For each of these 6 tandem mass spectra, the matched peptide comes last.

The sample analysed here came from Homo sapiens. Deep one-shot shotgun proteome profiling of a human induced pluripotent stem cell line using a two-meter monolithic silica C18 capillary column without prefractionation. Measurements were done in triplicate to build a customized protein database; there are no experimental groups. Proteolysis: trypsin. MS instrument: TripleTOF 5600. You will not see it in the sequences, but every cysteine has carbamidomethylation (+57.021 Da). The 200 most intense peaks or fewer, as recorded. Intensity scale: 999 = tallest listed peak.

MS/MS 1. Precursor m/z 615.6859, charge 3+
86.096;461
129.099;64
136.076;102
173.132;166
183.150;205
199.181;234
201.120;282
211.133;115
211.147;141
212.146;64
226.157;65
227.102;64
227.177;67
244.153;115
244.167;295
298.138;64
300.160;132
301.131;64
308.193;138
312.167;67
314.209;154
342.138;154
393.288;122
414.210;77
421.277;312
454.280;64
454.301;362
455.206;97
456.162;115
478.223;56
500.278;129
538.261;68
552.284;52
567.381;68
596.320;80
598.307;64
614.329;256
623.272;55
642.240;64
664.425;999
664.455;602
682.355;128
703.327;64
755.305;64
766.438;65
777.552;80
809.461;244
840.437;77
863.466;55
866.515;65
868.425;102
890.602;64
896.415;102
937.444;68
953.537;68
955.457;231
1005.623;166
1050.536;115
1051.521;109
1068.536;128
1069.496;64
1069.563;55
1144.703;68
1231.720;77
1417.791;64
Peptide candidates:
- TVLWNPEDLIPLPIPK (prob. 0.99)
Theoretical neutral mass: 1844.0448 Da | Precursor error: -4.8 ppm | Share of listed intensity explained: 50% | Cleavages seen: 11 of 15 | Measured neutral mass: 1844.036 Da
Annotated peaks: 244.167 = y2 +PK; 454.301 = y4 +PI; 567.381 = y5 +L; 664.425 = y6 +P; 890.602 = y8 +LI; 1005.623 = y9 +D; 1231.720 = y11 +PE; 766.438 = y13(2+) +WN; 201.120 = b2 +TV; 314.209 = b3 +L; 500.278 = b4 +W; 840.437 = b7 +NPE; 955.457 = b8 +D; 1068.536 = b9 +L; 596.320 = b5-H2O; 937.444 = b8-H2O; 1050.536 = b9-H2O; 1051.521 = b9-NH3; 173.132 = a2; 308.193 = internal PLP; 414.210 = internal LWN; 421.277 = internal IPLP; 86.096 = imm(L/I)

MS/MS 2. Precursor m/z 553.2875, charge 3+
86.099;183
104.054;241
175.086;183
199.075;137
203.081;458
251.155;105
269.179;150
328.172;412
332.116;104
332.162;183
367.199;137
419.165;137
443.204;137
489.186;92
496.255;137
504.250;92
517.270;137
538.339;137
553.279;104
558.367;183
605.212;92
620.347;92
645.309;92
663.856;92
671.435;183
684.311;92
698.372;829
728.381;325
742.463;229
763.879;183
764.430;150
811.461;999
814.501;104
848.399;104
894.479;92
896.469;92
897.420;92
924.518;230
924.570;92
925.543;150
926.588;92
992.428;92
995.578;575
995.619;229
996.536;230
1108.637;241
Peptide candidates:
- MAESMLAILCHILR (prob. 0.90)
Theoretical neutral mass: 1656.8514 Da | Precursor error: -6.4 ppm | Share of listed intensity explained: 53% | Cleavages seen: 9 of 13 | Measured neutral mass: 1656.841 Da
Annotated peaks: 538.339 = y4; 698.372 = y5 +C; 811.461 = y6 +L; 924.518 = y7 +I; 995.578 = y8 +A; 1108.637 = y9 +L; 620.347 = y10(2+) +M; 663.856 = y11(2+) +S; 728.381 = y12(2+) +E; 203.081 = b2 +MA; 419.165 = b4 +ES; 175.086 = a2; 332.162 = internal SML; 86.099 = imm(L/I); 104.054 = imm(M)

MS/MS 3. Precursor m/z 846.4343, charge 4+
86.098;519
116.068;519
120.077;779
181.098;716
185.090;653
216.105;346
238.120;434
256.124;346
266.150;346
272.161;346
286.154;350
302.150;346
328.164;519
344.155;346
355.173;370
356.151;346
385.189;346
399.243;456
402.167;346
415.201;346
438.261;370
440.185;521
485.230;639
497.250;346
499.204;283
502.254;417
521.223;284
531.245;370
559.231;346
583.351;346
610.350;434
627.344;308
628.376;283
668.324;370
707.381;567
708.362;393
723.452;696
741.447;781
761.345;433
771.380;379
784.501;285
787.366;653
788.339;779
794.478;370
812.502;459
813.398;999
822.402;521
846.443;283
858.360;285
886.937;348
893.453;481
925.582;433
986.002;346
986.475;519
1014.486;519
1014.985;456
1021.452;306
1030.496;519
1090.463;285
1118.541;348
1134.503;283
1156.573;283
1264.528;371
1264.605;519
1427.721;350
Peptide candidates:
- LGTLATALLAFPSVGPTFPTYYAHADTLCSVK (prob. 0.90)
Theoretical neutral mass: 3381.7319 Da | Precursor error: -7.0 ppm | Share of listed intensity explained: 32% | Cleavages seen: 12 of 31 | Measured neutral mass: 3381.708 Da
Annotated peaks: 707.381 = y6; 822.402 = y7 +D; 893.453 = y8 +A; 1030.496 = y9 +H; 1264.605 = y11 +YA; 813.398 = y14(2+) +PTY; 886.937 = y15(2+) +F; 1014.486 = y18(2+) +GPT; 272.161 = b3 +LGT; 628.376 = b7; 741.447 = b8 +L; 925.582 = b10 +LA; 238.120 = y4-H2O(2+); 610.350 = b7-H2O; 723.452 = b8-H2O; 846.443 = precursor(4+); 86.098 = imm(L/I); 1014.985 = y18(2+)+i

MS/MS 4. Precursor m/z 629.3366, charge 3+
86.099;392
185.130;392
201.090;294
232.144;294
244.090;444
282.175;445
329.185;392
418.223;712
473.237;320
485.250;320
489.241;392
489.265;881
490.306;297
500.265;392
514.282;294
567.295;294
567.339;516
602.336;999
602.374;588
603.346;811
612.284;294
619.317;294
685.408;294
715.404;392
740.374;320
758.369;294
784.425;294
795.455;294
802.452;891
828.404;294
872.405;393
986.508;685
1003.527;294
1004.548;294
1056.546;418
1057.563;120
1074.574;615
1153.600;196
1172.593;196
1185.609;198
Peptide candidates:
- VSIAELAQASNSLIAWGR (prob. 0.90)
Theoretical neutral mass: 1885.0058 Da | Precursor error: -9.4 ppm | Share of listed intensity explained: 45% | Cleavages seen: 8 of 17 | Measured neutral mass: 1884.988 Da
Annotated peaks: 232.144 = y2 +GR; 418.223 = y3 +W; 489.265 = y4 +A; 602.336 = y5 +I; 802.452 = y7 +SL; 1003.527 = y9 +SN; 1074.574 = y10 +A; 500.265 = b5; 986.508 = y9-NH3; 1056.546 = y10-H2O; 1057.563 = y10-NH3; 1185.609 = y11-NH3; 1153.600 = b12-H2O; 185.130 = internal IA; 86.099 = imm(L/I)

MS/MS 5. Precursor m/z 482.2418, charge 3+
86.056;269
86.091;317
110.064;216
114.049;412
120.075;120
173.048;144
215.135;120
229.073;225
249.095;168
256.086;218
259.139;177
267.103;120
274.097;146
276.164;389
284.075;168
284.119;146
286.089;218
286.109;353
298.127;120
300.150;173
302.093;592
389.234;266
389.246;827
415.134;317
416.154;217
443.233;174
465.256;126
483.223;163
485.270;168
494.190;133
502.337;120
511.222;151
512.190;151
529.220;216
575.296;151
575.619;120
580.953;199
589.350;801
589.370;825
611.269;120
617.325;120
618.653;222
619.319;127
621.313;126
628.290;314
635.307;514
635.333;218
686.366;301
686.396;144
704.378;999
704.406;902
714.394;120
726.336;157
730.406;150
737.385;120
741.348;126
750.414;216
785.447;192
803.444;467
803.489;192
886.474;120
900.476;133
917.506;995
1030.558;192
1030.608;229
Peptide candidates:
- [+42.0106]-ADGELNVDSLITR (prob. 0.99)
Theoretical neutral mass: 1443.7205 Da | Precursor error: -11.7 ppm | Share of listed intensity explained: 31% | Cleavages seen: 8 of 12 | Measured neutral mass: 1443.704 Da
Annotated peaks: 276.164 = y2 +TR; 389.246 = y3 +I; 502.337 = y4 +L; 589.370 = y5 +S; 704.406 = y6 +D; 917.506 = y8 +NV; 1030.608 = y9 +L; 286.109 = b3 +[+42.0106]-ADG; 741.348 = b7; 259.139 = y2-NH3; 686.396 = y6-H2O; 785.447 = y7-H2O; 900.476 = y8-NH3

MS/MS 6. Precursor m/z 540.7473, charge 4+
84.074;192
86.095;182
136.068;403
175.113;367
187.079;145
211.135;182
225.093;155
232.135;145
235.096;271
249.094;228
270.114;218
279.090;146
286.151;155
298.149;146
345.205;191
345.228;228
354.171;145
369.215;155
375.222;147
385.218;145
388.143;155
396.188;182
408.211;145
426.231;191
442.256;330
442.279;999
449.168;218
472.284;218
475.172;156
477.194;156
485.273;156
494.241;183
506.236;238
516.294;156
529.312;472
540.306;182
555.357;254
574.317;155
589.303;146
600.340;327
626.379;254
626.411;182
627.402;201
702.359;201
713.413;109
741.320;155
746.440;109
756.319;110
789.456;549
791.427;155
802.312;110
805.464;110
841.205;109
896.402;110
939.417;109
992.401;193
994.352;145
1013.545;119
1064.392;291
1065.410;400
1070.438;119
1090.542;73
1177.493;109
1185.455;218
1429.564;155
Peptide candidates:
- EHINLGCDMDFDIAGPSIR (prob. 0.90)
Theoretical neutral mass: 2158.9776 Da | Precursor error: -8.1 ppm | Share of listed intensity explained: 19% | Cleavages seen: 8 of 18 | Measured neutral mass: 2158.960 Da
Annotated peaks: 472.284 = y4; 529.312 = y5 +G; 600.340 = y6 +A; 713.413 = y7 +I; 1090.542 = y10 +DFD; 494.241 = b4; 939.417 = b8; 1070.438 = b9 +M; 1185.455 = b10 +D; 249.094 = b2-H2O; 589.303 = b5-H2O; 1429.564 = b12-H2O; 86.095 = imm(L/I)